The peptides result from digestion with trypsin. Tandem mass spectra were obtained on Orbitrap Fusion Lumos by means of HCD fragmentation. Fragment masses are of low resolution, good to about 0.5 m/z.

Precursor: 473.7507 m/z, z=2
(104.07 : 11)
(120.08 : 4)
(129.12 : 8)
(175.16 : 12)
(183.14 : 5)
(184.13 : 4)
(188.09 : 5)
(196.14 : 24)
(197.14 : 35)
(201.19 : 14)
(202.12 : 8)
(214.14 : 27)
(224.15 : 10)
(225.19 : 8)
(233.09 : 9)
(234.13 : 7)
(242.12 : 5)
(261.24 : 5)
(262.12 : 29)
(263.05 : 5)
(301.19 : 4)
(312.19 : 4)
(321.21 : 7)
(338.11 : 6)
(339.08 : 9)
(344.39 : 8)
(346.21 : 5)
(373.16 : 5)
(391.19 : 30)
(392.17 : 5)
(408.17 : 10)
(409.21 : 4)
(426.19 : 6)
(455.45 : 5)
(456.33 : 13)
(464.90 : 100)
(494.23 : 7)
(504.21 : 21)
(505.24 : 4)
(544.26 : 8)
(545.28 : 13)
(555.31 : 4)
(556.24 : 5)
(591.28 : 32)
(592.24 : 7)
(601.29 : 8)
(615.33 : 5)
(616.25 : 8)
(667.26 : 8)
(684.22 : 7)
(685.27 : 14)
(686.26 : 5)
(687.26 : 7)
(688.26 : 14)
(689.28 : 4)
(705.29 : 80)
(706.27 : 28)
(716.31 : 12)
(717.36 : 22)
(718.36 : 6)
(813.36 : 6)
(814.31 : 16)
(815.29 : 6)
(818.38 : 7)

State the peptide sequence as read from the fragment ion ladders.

For precursor m/z 473.7507 and charge 2+: neutral mass 945.487 Da.

y series, read from the C-terminus, beginning at water plus a proton (19.018):
y1 175.16: +156.14 = R
y2 262.12: +86.96 = S
y3 391.19: +129.07 = E
y4 504.21: +113.02 = L/I
y5 591.28: +87.07 = S
y6 705.29: +114.01 = N
y7 818.38: +113.09 = L/I
Spacing between the final y ion and MH+: 128.11 = K/Q

Beginning at a proton (1.007), read the b ions from the N-terminus:
b2 242.12: +241.11 = a gap that fits K/Q + L/I (order open)
b? 556.24: +314.12 = a gap that fits K/Q + W (order open)
b? 685.27: +129.03 = E
Difference between MH+ less water and the last b ion: 243.21 = a gap that fits D + K/Q, or E + N, or G + W, or R + S (order open)

The peptide in the match is QINSLESR, at 945.488 Da by calculation. Note that the steps do not separate L from I or K from Q.

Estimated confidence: 99%
Assignments: 175.16: y1, 214.14: a2, 224.15: b2-H2O, 242.12: b2, 262.12: y2, 338.11: b3-H2O, 339.08: b3-NH3, 373.16: y3-H2O, 391.19: y3, 392.17: y3 M+1, 426.19: b4-NH3, 464.90: precursor-H2O^2, 504.21: y4, 505.24: y4 M+1, 556.24: b5, 591.28: y5, 592.24: y5 M+1, 667.26: b6-H2O, 685.27: b6, 686.26: b6 M+1, 687.26: y6-H2O, 688.26: y6-NH3, 689.28: y6-NH3 M+1, 705.29: y6, 706.27: y6 M+1, 818.38: y7